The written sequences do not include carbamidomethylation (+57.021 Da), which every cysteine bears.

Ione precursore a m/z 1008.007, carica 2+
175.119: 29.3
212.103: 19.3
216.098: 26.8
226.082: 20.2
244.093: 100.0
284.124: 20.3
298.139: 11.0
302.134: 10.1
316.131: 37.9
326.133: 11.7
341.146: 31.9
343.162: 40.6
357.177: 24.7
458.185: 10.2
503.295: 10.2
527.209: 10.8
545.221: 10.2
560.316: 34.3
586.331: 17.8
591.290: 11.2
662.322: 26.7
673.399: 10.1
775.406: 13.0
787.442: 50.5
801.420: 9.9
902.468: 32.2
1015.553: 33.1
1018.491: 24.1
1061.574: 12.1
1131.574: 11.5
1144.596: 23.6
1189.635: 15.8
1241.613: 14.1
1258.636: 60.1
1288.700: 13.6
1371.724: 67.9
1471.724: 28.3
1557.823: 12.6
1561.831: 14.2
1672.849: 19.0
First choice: NEVDSVLNEIDNLGSQLR (99%)
Mods: none | Elemental formula: C83H139N25O33 | Share of listed intensity explained: 70% | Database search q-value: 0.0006 | Observed mass: 2013.999 Da | Order taken from the database: N1-E2, S15-L17
Fragment ions: y1 +R 175.119, y4 +SQL 503.295, y5 +G 560.316, y6 +L 673.399, y7 +N 787.442, y8 +D 902.468, y9 +I 1015.553, y10 +E 1144.596, y11 +N 1258.636, y12 +L 1371.724, y14 +SV 1557.823, y15 +D 1672.849, b2 +NE 244.093, b3 +V 343.162, b4 +D 458.185, b5 +S 545.221, y11-NH3 1241.613, b2-H2O 226.082, b3-NH3 326.133, b5-H2O 527.209, a2 216.098, int VDS-H2O 284.124, int VDS 302.134, int LNE 357.177

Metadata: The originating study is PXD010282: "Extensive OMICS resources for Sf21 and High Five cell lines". Organisms in this study: Spodoptera frugiperda and Trichoplusia ni. Experimental condition: strain: Sf21; material: cells; extract: tryptic peptides, high pH reversed-phase prefractionated; method: MaxQuant Andromeda peak list, HCD FTMS. The protease used was trypsin. Fragments with a clear isotope pattern were recalculated as singly charged ions.